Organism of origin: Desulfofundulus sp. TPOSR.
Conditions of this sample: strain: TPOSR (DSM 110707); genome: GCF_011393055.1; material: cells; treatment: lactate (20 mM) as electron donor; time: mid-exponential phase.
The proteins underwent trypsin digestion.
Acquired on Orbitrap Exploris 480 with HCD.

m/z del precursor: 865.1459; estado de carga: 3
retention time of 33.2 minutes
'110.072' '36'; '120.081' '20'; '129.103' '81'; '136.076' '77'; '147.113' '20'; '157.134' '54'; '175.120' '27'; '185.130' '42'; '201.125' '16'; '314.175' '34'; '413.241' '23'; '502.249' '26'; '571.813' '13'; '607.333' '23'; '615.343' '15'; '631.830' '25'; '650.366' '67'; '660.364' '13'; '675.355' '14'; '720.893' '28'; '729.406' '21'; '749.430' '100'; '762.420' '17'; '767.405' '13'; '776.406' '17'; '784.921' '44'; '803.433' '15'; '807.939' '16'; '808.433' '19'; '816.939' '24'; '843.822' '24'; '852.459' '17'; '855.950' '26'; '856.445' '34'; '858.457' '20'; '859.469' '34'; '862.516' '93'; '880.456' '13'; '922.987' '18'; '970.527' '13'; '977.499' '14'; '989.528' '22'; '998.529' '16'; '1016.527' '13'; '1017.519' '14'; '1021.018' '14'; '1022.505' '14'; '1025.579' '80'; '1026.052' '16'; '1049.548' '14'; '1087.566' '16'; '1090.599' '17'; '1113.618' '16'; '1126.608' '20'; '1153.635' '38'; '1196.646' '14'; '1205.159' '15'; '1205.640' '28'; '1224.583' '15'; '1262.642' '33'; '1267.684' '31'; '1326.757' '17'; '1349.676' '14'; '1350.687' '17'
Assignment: ALTEKARAEGVSLNQYIVYQLAR
Est. probability: 99%
Other contenders: -
Mods: none
Formula: C115H189N33O35
Share of listed intensity explained: 52%
Bond coverage: 12 of 22
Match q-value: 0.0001
Protein: Antitoxin HicB (SAMN02745219_01912, A0A1M6H3H6)
Measured neutral mass: 2592.416 Da
Matched peaks: 136.08 Y immonium, 157.13 a2, 175.12 y1, 185.13 b2, 201.13 internal SL, 607.33 b12 2+, 650.37 y5, 720.89 b14 2+, 749.43 y6, 776.41 b15-NH3 2+, 784.92 b15 2+, 803.43 y14-H2O 2+, 859.47 p-NH3 3+, 862.52 y7, 922.99 b17 2+, 970.53 b9, 1025.58 y8, 1026.05 y18 2+, 1126.61 b11, 1153.64 y9, 1196.65 b12-NH3, 1205.16 y21 2+, 1267.68 y10, 1326.76 b13